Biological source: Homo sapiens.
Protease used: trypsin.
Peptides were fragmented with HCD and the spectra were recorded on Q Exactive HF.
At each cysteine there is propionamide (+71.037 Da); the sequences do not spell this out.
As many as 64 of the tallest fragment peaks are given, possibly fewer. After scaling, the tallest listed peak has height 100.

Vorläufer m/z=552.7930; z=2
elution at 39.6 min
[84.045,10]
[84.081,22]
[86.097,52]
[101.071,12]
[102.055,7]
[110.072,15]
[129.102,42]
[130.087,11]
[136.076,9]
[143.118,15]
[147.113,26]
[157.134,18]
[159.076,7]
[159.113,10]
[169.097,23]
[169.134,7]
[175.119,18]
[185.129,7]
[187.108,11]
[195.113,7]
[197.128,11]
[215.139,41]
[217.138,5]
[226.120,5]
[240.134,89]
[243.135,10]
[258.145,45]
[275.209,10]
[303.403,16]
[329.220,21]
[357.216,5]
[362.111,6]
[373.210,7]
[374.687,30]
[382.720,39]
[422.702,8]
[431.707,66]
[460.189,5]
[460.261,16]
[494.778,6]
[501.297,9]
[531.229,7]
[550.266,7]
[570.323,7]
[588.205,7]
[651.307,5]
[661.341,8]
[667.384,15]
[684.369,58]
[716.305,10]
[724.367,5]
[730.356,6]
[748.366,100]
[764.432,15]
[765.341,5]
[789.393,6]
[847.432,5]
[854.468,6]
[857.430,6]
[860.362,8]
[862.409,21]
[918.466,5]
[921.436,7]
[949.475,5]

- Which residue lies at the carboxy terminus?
  Lysine [K].

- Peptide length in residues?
  The peptide has 11 residues.

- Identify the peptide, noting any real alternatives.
  VSAVPTNM[Oxidation]AAK (prob. 99%)

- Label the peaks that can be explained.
  * 84.081 = immonium K-17
* 129.102 = y1-18
* 130.087 = y1-17
* 147.113 = y1
* 159.113 = a2
* 169.097 = b2-18
* 187.108 = b2
* 240.134 = b3-18
* 258.145 = b3
* 329.220 = a4
* 357.216 = b4
* 374.687 = y7^2
* 460.189 = int(PTNM[Oxidation])
* 550.266 = y5
* 651.307 = y6
* 684.369 = y7-64
* 730.356 = y7-18
* 748.366 = y7
* 847.432 = y8
* 854.468 = y9-64
* 918.466 = y9

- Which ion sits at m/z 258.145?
  m/z 258.145 is assigned as b3, that is, the first 3 residues (VSA), charge 1+.